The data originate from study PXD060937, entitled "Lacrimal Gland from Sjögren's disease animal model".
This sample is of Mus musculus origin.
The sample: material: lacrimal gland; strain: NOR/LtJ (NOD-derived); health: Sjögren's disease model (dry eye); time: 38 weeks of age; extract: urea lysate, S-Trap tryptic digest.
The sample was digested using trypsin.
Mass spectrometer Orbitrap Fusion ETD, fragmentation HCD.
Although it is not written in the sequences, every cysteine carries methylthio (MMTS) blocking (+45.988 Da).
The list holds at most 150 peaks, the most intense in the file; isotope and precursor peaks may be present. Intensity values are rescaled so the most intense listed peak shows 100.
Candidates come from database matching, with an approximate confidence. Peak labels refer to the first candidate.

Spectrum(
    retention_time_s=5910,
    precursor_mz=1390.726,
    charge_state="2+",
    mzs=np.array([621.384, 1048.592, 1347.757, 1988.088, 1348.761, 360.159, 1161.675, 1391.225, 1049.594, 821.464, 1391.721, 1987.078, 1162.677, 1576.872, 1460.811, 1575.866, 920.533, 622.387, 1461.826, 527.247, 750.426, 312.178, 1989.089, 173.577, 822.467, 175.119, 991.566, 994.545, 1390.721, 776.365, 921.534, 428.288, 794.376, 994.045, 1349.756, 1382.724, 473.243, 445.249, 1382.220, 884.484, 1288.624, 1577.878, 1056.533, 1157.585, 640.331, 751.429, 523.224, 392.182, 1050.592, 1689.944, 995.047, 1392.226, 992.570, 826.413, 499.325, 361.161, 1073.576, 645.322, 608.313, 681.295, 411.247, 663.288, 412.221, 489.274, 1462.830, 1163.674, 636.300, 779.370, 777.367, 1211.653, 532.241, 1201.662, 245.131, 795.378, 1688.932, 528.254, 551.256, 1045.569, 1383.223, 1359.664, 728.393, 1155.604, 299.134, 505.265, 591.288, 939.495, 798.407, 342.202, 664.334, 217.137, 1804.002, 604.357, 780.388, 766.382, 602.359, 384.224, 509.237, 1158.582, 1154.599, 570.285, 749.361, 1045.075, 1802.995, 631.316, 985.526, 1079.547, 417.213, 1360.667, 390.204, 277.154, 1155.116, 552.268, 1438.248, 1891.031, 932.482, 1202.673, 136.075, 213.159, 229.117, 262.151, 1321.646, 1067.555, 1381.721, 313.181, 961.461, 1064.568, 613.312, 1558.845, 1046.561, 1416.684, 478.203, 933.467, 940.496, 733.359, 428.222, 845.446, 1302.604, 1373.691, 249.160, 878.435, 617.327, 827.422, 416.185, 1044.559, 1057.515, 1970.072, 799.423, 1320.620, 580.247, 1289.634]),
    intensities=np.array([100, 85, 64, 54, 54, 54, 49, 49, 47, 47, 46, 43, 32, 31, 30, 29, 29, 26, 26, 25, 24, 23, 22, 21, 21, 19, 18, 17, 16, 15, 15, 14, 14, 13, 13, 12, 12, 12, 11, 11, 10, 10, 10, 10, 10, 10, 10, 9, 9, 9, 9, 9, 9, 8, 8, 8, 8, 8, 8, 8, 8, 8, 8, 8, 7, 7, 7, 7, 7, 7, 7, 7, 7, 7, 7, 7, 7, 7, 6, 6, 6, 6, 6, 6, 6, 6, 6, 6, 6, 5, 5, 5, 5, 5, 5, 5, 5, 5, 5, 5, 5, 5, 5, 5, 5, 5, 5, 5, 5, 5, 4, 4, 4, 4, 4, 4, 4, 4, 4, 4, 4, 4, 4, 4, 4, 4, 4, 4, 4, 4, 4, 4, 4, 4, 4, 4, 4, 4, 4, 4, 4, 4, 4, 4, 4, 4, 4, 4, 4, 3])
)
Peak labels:
175.119  y1
312.178  y2
411.247  y3
621.384  y5
750.426  y6
821.464  y7
920.533  y8
991.566  y9
1048.592  y10
1161.675  y11
1347.757  y12
1575.866  y14
1802.995  y16
1987.078  y18
994.045  y18^2+
1044.559  y19^2+
1154.599  y21^2+
245.131  b2
360.159  b3
473.243  b4
636.300  b5
794.376  b7
1320.620  b12
604.357  y5-NH3
1558.845  y14-NH3
985.526  y18-NH3^2+
1064.568  y20-NH3^2+
776.365  b7-H2O
1302.604  b12-H2O
1416.684  b13-NH3
217.137  a2
445.249  a4
608.313  a5
766.382  a7
1381.721  precursor-H2O^2+
1382.220  precursor-NH3^2+
1390.721  precursor^2+
213.159  internal LV
229.117  internal DL
249.160  internal LY-CO
277.154  internal LY
299.134  internal PSN
342.202  internal IDI
392.182  internal DLY
412.221  internal PSNI
523.224  internal MDLY
527.247  internal PSNID
640.331  internal PSNIDI
136.075  immonium Y
313.181  y2 iso1
361.161  b3 iso1
528.254  internal PSNID iso1
622.387  y5 iso1
751.429  y6 iso1
777.367  b7-H2O iso1
795.378  b7 iso1
822.467  y7 iso1
921.534  y8 iso1
992.570  y9 iso1
994.545  y18^2+ iso1
995.047  y18^2+ iso2
1049.594  y10 iso1
1050.592  y10 iso2
1162.677  y11 iso1
1163.674  y11 iso2
1348.761  y12 iso1
1349.756  y12 iso2
1382.724  precursor-NH3^2+ iso1
1383.223  precursor-NH3^2+ iso2
1391.225  precursor^2+ iso1
1391.721  precursor^2+ iso2
1392.226  precursor^2+ iso3
1576.872  y14 iso1
1577.878  y14 iso2
1804.002  y16 iso1
1988.088  y18 iso1
1989.089  y18 iso2
Best match: LMDLYGTPSNIDIWLGAVAEPLVHR
Confidence in the match: confident
Next best: none in contention
Chemical formula: C127H198N32O36S
Matched intensity: 75%
Bond coverage: 20 of 24
Protein match: Lactoperoxidase (Lpo, Q5SW46)
Observed mass: 2779.437 Da
Stretches of unproven order: L1-M2, P8-S9, N10-I11, P21-L22